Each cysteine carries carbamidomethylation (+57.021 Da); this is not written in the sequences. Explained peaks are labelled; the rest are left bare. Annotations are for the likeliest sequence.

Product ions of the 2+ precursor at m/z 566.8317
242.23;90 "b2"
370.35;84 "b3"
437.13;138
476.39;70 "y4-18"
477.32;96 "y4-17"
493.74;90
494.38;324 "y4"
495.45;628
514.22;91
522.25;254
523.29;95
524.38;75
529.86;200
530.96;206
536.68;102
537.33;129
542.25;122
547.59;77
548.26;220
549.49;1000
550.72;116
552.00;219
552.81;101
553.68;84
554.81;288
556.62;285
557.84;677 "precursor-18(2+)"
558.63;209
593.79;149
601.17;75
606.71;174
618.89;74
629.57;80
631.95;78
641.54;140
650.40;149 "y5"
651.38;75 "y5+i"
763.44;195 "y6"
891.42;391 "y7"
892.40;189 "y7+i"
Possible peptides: {"LQQLREAFK": "unlikely", "LQQLQNQVR[+6.0201]": "unlikely"}
The evidence is split between these peptides.
Observed mass: 1131.649 Da

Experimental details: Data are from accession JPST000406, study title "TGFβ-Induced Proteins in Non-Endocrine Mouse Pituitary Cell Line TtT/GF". The origin of the sample is Mus musculus. Experimental condition: strain: TtT/GF; material: cultured cells; silac mix: vehicle (light) and SB431542 TGFβ receptor I inhibitor (heavy); fraction: fraction 24. Peptides were produced with trypsin as the protease. The instrument used was LTQ Orbitrap. Expect fragment mass errors of up to 0.5 m/z.